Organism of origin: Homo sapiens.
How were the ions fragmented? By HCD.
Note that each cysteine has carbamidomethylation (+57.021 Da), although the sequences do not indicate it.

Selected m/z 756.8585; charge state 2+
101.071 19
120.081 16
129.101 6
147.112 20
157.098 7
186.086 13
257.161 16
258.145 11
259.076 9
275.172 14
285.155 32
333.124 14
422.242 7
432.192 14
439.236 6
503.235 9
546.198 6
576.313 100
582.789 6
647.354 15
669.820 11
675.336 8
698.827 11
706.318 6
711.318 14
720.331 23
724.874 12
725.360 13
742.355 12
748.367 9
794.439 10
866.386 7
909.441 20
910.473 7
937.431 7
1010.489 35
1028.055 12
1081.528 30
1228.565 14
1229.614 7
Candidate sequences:
* VGQM(ox)ATDFAPGFQK [0.99]
PTMs: oxidation on M4 | Formula: C67H101N17O21S | Calculated monoisotopic mass: 1511.7079 Da | Mass error: -3.6 ppm | Intensity explained: 73% | Cleavages seen: 10 of 13 | Protein's organism: Homo sapiens | Neutral mass: 1511.702 Da
Fragment matches:
147.112	y1
275.172	y2
422.242	y3
576.313	y5
647.354	y6
909.441	y8
1010.489	y9
1081.528	y10
1228.565	y11
157.098	b2
285.155	b3
432.192	b4
503.235	b5
866.386	b8
258.145	y2-NH3
669.820	y12-H2O++
698.827	y13-NH3++
129.101	a2
257.161	a3
186.086	internal-GQ
333.124	internal-GQM(ox)
101.071	imm. Q
120.081	imm. F